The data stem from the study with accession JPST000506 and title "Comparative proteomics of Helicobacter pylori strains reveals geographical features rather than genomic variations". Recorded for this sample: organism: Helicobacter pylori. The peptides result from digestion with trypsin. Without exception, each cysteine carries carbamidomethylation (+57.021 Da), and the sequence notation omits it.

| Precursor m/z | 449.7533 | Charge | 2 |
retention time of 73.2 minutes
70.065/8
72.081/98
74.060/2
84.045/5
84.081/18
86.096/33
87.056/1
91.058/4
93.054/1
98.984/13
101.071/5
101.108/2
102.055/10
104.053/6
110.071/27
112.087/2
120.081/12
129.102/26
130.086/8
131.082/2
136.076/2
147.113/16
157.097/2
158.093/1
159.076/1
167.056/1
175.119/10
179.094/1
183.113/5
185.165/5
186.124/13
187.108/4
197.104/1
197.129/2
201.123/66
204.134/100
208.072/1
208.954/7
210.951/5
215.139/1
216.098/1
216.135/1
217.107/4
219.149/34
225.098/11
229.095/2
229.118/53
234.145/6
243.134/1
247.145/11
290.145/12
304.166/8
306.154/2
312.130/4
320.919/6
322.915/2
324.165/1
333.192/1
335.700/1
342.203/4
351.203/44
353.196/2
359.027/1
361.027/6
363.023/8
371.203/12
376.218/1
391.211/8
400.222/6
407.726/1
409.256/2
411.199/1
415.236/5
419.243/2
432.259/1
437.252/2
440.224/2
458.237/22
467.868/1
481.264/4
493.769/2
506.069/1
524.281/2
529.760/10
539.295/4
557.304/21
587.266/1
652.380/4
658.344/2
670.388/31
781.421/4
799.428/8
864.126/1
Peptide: VEIVSHSK (prob. 0.99)
Modifications: none; Elemental formula: C39H67N11O13; Theoretical neutral mass: 897.4920 Da; Share of listed intensity explained: 57%; Taxon: Helicobacter pylori; Neutral mass: 897.492 Da; Order taken from the database: none
What each peak is: y1 = 147.113 | y2 = 234.145 | y3 = 371.203 | y4 = 458.237 | y5 = 557.304 | y6 = 670.388 | y6++ = 335.700 | y7 = 799.428 | y7++ = 400.222 | b2 = 229.118 | b3 = 342.203 | y1-H2O = 129.102 | y1-NH3 = 130.086 | y2-H2O = 216.135 | y3-H2O = 353.196 | y4-H2O = 440.224 | y5-H2O = 539.295 | y6-H2O = 652.380 | y7-H2O = 781.421 | y7-H2O++ = 391.211 | a2 = 201.123 | internal VS = 187.108 | internal SH-CO = 197.104 | internal EI-CO = 215.139 | internal SH = 225.098 | internal EI = 243.134 | internal VSH-H2O = 306.154 | internal SHS = 312.130 | internal VSH = 324.165 | internal VSHS = 411.199 | internal IVSH = 437.252 | Imm-V = 72.081 | Imm-E-H2O = 84.045 | Imm-K-NH3 = 84.081 | Imm-L/I = 86.096 | Imm-K = 101.108 | Imm-E = 102.055 | Imm-H = 110.071